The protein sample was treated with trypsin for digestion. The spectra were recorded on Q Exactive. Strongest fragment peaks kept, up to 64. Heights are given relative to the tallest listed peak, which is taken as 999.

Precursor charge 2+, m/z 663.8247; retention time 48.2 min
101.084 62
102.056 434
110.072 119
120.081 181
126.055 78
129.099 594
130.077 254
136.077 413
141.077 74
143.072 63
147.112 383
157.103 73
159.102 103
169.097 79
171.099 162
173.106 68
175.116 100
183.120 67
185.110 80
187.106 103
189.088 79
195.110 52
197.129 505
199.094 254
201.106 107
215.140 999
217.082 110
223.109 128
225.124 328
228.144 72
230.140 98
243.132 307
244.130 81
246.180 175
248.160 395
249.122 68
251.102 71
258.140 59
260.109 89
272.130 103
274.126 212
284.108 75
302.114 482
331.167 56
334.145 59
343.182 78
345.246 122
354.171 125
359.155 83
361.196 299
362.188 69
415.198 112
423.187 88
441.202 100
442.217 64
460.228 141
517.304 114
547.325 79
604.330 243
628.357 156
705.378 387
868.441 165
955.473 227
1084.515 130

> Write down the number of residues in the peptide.
Number of residues: 12.

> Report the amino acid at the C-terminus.
Lysine, K.

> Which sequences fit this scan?
ELESYTSGDVVK, confident, 99%

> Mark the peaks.
102.056 a1; 136.077 immonium Y; 147.112 y1; 189.088 internal TS; 215.140 a2; 217.082 internal ES; 223.109 internal SY-CO; 225.124 b2-H2O; 243.132 b2; 246.180 y2; 251.102 internal SY; 345.246 y3; 354.171 b3-H2O; 359.155 internal SGDV; 441.202 b4-H2O; 517.304 y5; 604.330 y6; 705.378 y7; 868.441 y8; 955.473 y9; 1084.515 y10

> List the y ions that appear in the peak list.
y1, y2, y3, y5, y6, y7, y8, y9 and y10.